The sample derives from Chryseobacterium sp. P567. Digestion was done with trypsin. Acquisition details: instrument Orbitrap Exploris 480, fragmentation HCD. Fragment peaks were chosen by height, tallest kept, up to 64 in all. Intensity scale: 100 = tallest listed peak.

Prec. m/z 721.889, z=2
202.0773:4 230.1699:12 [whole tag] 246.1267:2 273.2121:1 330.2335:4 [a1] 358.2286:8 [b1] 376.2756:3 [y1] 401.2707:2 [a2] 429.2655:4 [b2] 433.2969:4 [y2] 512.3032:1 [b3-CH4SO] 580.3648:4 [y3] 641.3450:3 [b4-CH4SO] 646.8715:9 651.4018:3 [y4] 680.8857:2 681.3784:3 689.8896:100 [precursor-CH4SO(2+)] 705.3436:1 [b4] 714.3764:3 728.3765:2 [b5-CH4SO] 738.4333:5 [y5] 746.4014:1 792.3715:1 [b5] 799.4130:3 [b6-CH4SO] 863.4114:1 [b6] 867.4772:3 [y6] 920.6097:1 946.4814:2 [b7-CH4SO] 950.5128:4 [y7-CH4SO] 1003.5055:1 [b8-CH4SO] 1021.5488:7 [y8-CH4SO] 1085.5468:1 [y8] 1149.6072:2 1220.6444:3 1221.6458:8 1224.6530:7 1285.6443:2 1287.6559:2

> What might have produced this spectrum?
[TMT6plex]-QAM[Oxidation]ESAFGK[TMT6plex]
Chance of being right: 0.99
Lower-ranked matches: none found

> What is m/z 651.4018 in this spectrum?
m/z: 651.4018 | Ion: y4 | Description: the last 4 residues (AFGK), charge 1+

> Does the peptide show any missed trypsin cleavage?
None.

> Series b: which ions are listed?
b1, b2, b4, b5 and b6.

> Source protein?
Dipeptidase (EU348_02590, A0A411DI90, Chryseobacterium indologenes), residues 386 to 394 (other genes whose proteins hold it: 3).